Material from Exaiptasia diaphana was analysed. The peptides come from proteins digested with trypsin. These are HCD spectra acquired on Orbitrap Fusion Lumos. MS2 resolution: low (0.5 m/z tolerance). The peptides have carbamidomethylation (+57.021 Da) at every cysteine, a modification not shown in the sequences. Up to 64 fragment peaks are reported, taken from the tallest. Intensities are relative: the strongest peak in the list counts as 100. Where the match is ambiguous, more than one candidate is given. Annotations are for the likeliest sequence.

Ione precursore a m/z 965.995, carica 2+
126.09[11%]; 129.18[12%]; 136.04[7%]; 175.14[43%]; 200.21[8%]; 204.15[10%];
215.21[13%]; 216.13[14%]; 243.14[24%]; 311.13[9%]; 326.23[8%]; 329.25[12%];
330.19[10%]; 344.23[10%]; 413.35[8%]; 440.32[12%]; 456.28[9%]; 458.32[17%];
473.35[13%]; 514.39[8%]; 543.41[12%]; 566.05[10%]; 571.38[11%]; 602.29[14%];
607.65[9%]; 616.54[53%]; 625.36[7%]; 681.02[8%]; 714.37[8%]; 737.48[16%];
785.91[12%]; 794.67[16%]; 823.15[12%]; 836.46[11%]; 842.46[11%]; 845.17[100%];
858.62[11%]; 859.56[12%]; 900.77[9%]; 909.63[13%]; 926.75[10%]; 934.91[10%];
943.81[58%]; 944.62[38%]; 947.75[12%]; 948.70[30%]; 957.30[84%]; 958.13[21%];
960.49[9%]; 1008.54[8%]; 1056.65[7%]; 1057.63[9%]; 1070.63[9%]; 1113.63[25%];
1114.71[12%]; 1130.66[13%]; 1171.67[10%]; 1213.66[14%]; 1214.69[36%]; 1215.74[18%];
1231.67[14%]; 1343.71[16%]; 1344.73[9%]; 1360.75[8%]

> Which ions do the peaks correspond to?
175.14: y1, 215.21: a2, 243.14: b2, 326.23: b3-H2O, 344.23: b3, 440.32: b4-H2O, 456.28: y4-NH3, 458.32: b4, 473.35: y4, 543.41: a5, 566.05: y10(2+), 571.38: b5, 602.29: y5, 616.54: y11(2+), 681.02: y12(2+), 714.37: y6-NH3, 737.48: y13(2+), 794.67: y14(2+), 842.46: y7-NH3, 845.17: y15(2+), 859.56: y7, 909.63: y16(2+), 957.30: precursor-H2O(2+), 960.49: y8, 1056.65: y9-NH3, 1113.63: y10-NH3, 1114.71: y10-NH3 isotope, 1130.66: y10, 1213.66: y11-H2O, 1231.67: y11, 1343.71: y12-NH3, 1344.73: y12-NH3 isotope, 1360.75: y12

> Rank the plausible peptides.
LETNLETGLTQEEAARR
Assignment confidence: confident

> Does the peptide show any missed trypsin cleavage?
Count: 1. Location: after R16.

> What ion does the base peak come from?
m/z 845.17: y15(2+), the last 15 residues (TNLETGLTQEEAARR), charge 2+.